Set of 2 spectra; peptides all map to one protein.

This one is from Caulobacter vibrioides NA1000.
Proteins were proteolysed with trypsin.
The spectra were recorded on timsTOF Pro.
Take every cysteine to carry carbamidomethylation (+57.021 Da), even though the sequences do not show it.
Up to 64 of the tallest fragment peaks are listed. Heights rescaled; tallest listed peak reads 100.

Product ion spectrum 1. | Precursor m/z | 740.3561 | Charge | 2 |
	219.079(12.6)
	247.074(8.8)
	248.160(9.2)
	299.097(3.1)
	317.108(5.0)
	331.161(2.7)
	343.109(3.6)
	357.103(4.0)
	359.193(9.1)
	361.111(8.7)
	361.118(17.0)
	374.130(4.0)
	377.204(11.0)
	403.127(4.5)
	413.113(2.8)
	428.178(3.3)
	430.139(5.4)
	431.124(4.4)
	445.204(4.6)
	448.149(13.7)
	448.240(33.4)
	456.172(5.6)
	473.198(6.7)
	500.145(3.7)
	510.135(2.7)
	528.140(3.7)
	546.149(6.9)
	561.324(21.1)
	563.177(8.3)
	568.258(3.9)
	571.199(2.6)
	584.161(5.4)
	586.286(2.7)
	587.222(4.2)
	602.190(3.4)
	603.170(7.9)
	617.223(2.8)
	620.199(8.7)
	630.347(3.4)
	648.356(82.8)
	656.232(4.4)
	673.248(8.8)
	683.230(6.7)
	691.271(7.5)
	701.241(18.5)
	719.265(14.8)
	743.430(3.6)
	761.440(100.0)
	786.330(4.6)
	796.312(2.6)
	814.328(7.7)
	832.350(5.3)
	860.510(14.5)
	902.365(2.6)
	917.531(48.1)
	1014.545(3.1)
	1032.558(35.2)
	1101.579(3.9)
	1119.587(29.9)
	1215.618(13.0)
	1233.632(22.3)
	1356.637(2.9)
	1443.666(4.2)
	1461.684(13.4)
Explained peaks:
m/z 219.079: a2
m/z 247.074: b2
m/z 248.160: y2
m/z 299.097: internal NSD-H2O
m/z 317.108: internal NSD
m/z 343.109: b3-H2O
m/z 359.193: y3-H2O
m/z 361.118: b3
m/z 374.130: internal NSDG
m/z 377.204: y3
m/z 430.139: b4-H2O
m/z 431.124: b4-NH3
m/z 448.149: b4
m/z 448.240: y4
m/z 546.149: b5-NH3
m/z 561.324: y5
m/z 563.177: b5
m/z 602.190: b6-H2O
m/z 603.170: b6-NH3
m/z 620.199: b6
m/z 630.347: y6-H2O
m/z 648.356: y6
m/z 691.271: a7
m/z 719.265: b7
m/z 743.430: y7-H2O
m/z 761.440: y7
m/z 832.350: b8
m/z 860.510: y8
m/z 917.531: y9
m/z 1014.545: y10-H2O
m/z 1032.558: y10
m/z 1101.579: y11-H2O
m/z 1119.587: y11
m/z 1215.618: y12-H2O
m/z 1233.632: y12
Possible identities:
1. DMNSDGVISLAETK: near certain

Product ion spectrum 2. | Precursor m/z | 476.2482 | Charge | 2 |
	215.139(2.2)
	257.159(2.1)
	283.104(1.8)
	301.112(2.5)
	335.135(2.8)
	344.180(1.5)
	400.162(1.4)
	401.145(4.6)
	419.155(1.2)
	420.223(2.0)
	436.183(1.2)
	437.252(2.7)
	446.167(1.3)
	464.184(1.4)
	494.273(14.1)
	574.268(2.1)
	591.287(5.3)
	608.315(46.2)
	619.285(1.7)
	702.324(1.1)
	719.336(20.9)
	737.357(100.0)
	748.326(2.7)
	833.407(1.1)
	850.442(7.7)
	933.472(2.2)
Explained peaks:
m/z 215.139: b2
m/z 257.159: y2-NH3
m/z 283.104: internal ENG-H2O
m/z 301.112: internal ENG
m/z 335.135: internal NGY
m/z 344.180: b3
m/z 420.223: y3-NH3
m/z 437.252: y3
m/z 494.273: y4
m/z 591.287: y5-NH3
m/z 608.315: y5
m/z 737.357: y6
m/z 833.407: y7-NH3
m/z 850.442: y7
Possible identities:
1. TLENGYVR: near certain

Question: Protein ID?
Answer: TonB-dependent receptor (CCNA_03248, A0A0H3CB68).

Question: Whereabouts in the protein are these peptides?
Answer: TLENGYVR (246-253), DMNSDGVISLAETK (553-566).

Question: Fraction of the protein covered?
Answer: Sequence coverage is 3% (22 of 837 residues).